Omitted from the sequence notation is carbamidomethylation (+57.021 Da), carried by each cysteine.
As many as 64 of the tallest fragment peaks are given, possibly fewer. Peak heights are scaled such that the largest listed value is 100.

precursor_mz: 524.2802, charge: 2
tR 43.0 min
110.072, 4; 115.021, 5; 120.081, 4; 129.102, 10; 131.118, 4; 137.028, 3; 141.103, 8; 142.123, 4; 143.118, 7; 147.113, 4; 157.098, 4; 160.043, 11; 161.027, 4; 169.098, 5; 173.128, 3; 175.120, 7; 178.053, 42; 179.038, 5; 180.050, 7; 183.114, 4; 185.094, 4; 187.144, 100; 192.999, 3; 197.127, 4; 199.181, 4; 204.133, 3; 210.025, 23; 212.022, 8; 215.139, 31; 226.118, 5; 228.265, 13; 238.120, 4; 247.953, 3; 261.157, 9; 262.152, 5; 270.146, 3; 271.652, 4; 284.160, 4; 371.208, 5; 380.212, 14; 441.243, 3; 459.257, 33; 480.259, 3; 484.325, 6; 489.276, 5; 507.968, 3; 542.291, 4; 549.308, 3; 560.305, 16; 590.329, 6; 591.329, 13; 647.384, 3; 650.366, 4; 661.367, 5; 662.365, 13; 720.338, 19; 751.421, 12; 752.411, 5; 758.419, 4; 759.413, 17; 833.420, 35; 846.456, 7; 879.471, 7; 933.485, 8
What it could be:
  TILCTPTGGK | 99%
Modifications: only the fixed ones; Molecular formula: C44H78N12O15S; Calculated monoisotopic mass: 1046.5430 Da; Precursor mass error: +2.7 ppm; Share of listed intensity explained: 44%; Backbone bonds with an ion: 7 of 9; From protein: 40S ribosomal protein S27 (LOC112467030, A0A6J1R878); Position in protein: 61-70; Measured neutral mass: 1046.546 Da; Residues whose order the peaks leave open: T1-I2, P6-T7
Interpreted peaks:
- y1-H2O+, 129.102
- y1+, 147.113
- a2+, 187.144
- b2-H2O+, 197.127
- y2+, 204.133
- b2+, 215.139
- y3+, 261.157
- y6-H2O++, 271.652
- y5-H2O+, 441.243
- y5+, 459.257
- y6-H2O+, 542.291
- y6+, 560.305
- y7+, 720.338
- y8+, 833.420
Looks chimeric with: LSSPATLNSR (2+, m/z 523.29): y1+ 175.120, y2+ 262.152, y4+ 489.276, y5+ 590.329, y6+ 661.367, y7+ 758.419

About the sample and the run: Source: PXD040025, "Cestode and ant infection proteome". The material is from Temnothorax nylanderi. The proteins had been digested by trypsin. Instrument: Q Exactive HF; fragmentation: HCD.